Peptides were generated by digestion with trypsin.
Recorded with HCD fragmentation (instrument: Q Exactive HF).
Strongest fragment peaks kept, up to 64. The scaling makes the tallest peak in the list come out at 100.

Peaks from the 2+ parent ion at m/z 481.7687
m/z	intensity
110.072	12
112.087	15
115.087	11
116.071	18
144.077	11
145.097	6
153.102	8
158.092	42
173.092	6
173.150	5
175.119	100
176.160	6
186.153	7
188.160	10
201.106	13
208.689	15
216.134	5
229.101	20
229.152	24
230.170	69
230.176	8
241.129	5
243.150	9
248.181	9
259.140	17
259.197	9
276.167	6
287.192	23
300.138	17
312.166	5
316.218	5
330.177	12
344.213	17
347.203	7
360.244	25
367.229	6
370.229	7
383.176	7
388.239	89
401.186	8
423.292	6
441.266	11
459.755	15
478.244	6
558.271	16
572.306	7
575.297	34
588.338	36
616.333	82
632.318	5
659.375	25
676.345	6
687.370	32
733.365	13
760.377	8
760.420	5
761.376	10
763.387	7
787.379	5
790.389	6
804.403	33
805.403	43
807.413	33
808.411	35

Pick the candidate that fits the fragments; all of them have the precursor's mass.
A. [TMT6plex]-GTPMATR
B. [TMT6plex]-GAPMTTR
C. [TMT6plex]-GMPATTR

[TMT6plex]-GTPMATR, labeled A. Matches among the b and y ions: 10 for A, 5 for B and 5 for C.

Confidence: firm
Fragment annotation: 112.087 imm(R-NH3), 145.097 AT-CO internal, 158.092 y1-NH3, 173.092 AT internal, 175.119 y1, 201.106 PM-CO internal, 229.101 PM internal, 230.170 intact tag, 259.140 y2-NH3, 259.197 a1, 276.167 y2, 287.192 b1, 300.138 PMA internal, 330.177 y3-NH3, 347.203 y3, 360.244 a2, 370.229 b2-H2O, 388.239 b2, 401.186 TPMA internal, 478.244 y4, 558.271 y5-NH3, 575.297 y5, 588.338 a4, 616.333 b4, 659.375 a5, 676.345 y6, 687.370 b5